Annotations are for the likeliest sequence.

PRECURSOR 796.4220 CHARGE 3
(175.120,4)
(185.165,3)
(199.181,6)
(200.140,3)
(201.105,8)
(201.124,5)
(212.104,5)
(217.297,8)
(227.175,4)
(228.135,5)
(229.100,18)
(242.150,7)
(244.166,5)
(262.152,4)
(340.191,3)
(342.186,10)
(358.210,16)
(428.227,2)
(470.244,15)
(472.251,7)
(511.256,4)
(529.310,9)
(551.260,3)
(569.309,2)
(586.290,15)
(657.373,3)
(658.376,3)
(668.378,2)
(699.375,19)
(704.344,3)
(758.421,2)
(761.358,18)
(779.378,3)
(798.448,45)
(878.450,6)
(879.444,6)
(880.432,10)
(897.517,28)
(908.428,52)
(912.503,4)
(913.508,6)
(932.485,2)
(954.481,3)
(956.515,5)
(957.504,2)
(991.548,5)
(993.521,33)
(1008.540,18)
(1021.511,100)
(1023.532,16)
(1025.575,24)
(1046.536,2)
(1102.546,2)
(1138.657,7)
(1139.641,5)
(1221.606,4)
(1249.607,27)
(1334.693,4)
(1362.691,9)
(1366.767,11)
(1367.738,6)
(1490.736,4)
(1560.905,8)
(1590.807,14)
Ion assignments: 358.210 = y3 +PNK, 472.251 = y4 +N, 586.290 = y5 +N, 699.375 = y6 +I, 798.448 = y7 +V, 897.517 = y8 +V, 1025.575 = y9 +Q, 1138.657 = y10 +L, 428.227 = b3 +RVD(cam), 704.344 = b5 +FE, 761.358 = b6 +G, 908.428 = b7 +F, 1021.511 = b8 +L, 511.256 = b8++, 1249.607 = b10 +PM, 1362.691 = b11 +L, 1490.736 = b12 +Q, 1008.540 = y9-NH3, 880.432 = a7, 993.521 = a8, 1221.606 = a10, 1334.693 = a11, 200.140 = internal-QV-CO, 201.105 = internal-PM-CO, 212.104 = internal-NP, 228.135 = internal-QV, 229.100 = internal-PM, 242.150 = internal-LQ, 342.186 = internal-LPM, 470.244 = internal-PMLQ, 569.309 = internal-PMLQV, 668.378 = internal-PMLQVV
Best hit: RVD(cam)FEGFLPMLQVVINNPNK [less likely]; or (cam)-RVDFEGFLPMLQVVINNPNK [less likely]
The site of the modification is ambiguous.

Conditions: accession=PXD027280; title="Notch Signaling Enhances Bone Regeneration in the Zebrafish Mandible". Biological source: Danio rerio. Conditions of this sample: material: regenerating mandible tissue. Peptides were produced with trypsin as the protease. Instrument = Q Exactive HF. Note that fragments of known charge are reported as if singly charged.